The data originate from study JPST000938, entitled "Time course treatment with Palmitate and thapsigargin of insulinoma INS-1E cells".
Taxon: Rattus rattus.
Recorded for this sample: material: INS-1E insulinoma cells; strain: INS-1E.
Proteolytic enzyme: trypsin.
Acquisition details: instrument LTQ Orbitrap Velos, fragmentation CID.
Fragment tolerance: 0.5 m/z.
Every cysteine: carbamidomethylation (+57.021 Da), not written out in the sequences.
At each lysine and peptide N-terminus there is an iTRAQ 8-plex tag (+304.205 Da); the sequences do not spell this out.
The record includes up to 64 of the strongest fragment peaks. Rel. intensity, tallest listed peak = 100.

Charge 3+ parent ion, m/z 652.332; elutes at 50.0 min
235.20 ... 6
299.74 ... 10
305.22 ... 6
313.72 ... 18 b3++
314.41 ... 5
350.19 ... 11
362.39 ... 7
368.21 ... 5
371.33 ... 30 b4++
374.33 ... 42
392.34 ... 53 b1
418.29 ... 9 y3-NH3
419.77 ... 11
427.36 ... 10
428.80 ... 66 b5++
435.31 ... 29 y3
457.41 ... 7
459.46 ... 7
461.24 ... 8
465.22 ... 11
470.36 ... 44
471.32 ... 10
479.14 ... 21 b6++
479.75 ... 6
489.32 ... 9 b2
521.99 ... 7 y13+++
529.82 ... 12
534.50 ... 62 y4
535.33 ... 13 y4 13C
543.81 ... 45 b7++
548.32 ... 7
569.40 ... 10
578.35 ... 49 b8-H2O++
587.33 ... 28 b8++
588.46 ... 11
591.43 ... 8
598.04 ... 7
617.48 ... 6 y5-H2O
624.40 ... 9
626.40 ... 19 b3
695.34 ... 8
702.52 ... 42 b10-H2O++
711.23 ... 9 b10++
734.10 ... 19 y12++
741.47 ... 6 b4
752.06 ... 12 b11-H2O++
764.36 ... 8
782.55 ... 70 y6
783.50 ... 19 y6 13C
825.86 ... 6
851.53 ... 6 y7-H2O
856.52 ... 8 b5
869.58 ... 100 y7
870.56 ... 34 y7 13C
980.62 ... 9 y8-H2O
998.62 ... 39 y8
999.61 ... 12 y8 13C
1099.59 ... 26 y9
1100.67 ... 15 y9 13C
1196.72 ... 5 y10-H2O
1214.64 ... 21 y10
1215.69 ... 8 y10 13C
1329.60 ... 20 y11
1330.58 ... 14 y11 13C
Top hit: SPHDDTESFTVFLR (confidence 99%)
Explained intensity: 77%
Bond coverage: 10 of 13
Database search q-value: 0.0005
Stretches of unproven order: F9-T10, F12-R14